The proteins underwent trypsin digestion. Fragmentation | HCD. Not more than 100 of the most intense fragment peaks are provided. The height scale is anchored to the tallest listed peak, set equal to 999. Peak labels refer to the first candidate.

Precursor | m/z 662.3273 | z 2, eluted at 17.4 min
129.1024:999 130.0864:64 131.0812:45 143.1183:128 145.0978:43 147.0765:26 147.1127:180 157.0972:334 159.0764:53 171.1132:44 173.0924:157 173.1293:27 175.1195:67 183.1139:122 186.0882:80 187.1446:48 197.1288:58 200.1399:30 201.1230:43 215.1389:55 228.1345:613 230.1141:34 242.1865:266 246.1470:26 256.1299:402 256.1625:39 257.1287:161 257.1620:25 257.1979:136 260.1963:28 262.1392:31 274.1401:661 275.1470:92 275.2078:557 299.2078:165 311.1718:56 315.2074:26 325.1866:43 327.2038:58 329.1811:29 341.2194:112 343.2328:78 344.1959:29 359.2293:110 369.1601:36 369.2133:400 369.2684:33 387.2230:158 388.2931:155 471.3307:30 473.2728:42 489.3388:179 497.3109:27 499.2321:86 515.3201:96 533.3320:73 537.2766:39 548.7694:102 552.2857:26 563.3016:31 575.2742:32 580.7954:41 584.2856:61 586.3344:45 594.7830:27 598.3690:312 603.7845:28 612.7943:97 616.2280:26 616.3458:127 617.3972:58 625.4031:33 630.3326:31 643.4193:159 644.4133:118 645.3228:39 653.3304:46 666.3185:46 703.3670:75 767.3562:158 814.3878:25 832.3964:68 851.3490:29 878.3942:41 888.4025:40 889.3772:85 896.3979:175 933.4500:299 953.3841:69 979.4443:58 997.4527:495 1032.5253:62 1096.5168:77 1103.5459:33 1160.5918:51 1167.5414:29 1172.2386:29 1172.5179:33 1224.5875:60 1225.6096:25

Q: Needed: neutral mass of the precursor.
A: In daltons, 1322.640, from (m/z − 1.00728) × 2.

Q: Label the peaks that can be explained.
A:
147.1127 → y1
262.1392 → y2
537.2766 → y4
666.3185 → y5
767.3562 → y6
896.3979 → y7
997.4527 → y8
499.2321 → y8^2
1096.5168 → y9
548.7694 → y9^2
1167.5414 → y10
584.2856 → y10^2
1224.5875 → y11
612.7943 → y11^2
157.0972 → b2
228.1345 → b3
327.2038 → b4
130.0864 → y1-NH3
473.2728 → y4-CH4SO
703.3670 → y6-CH4SO
878.3942 → y7-H2O
933.4500 → y8-CH4SO
979.4443 → y8-H2O
1032.5253 → y9-CH4SO
552.2857 → y10-CH4SO^2
575.2742 → y10-H2O^2
580.7954 → y11-CH4SO^2
603.7845 → y11-H2O^2
129.1024 → a2
200.1399 → a3
299.2078 → a4
630.3326 → precursor-CH4SO^2
653.3304 → precursor-H2O^2
329.1811 → int(GAVT)

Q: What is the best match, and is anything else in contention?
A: VGAVTETEM(ox)KDK
Posterior probability: 0.99
Alternatives: none close

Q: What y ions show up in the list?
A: y1, y2, y4, y5, y6, y7, y8, y9, y10 and y11.

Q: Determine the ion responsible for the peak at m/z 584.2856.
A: What appears at m/z 584.2856 is y10^2, namely the last 10 residues (AVTETEMKDK), charge 2+.